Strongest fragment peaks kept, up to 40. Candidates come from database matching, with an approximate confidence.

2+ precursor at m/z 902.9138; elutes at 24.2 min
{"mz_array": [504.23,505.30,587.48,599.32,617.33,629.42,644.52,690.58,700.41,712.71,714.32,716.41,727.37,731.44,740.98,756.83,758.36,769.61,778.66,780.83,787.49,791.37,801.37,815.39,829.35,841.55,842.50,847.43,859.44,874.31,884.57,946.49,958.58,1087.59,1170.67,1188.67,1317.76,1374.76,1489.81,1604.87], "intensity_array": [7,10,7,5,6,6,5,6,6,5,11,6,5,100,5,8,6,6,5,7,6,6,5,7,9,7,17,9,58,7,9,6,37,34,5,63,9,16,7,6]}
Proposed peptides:
1. LSDDGETEVQPETGTAR (99%)
Share of listed intensity explained: 76% | Bond coverage: 10 of 16 | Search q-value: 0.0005 | Order taken from the database: L1-S2, P11-E12, T13-R17
Marked peaks:
mz,ion
505.30,y5
599.32,b6-18
700.41,b7-18
714.32,y7-17
731.44,y7
829.35,b8-18
841.55,y8-18
842.50,y8-17
847.43,b8
859.44,y8
946.49,b9
958.58,y9
1087.59,y10
1170.67,y11-18
1188.67,y11
1317.76,y12
1374.76,y13
1489.81,y14
1604.87,y15

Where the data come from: Conditions of this sample: run type: fraction series; organism: Candidatus Nanohaloarchaeum antarcticus with Halorubrum lacusprofundi (enrichment co-culture); material: cells (whole cell protein extract); extract: SDS-PAGE gel slice, in-gel trypsin digest; fraction: gel slice 175-315 kDa. Proteins were proteolysed with trypsin. The mass spectrometer was Orbitrap Fusion Lumos. Fragment tolerance: 0.5 m/z.